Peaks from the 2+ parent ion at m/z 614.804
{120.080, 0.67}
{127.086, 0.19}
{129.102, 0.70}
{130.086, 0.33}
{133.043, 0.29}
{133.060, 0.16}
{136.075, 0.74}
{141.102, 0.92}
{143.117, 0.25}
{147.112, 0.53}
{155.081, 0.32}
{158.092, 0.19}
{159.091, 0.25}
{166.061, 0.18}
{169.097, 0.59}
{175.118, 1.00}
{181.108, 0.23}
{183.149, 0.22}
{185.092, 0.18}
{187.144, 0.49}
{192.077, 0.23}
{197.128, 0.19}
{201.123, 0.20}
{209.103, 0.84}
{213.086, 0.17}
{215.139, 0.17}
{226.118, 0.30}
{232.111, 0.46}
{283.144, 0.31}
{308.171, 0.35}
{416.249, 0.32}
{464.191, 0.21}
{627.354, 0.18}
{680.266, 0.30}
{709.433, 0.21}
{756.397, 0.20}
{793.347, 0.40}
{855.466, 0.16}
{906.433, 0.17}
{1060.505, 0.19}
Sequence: [+26.0157]-AAGPLLTDEC[+57.0215]R (likely)
Observed mass: 1227.593 Da
Fragment matches:
133.043 imm C(cam)
141.102 a(2)
158.092 y(1)-17
169.097 b(2)
175.118 y(1)
226.118 b(3)
464.191 y(3)
680.266 y(5)
793.347 y(6)
906.433 y(7)
1060.505 y(9)

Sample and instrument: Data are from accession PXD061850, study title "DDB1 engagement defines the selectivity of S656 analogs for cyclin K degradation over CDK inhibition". The sample was sourced from Homo sapiens. Sample details: strain: OCI-AML5; material: cells. enzyme=trypsin. Instrument used: Q Exactive HF. Fragmentation used: HCD.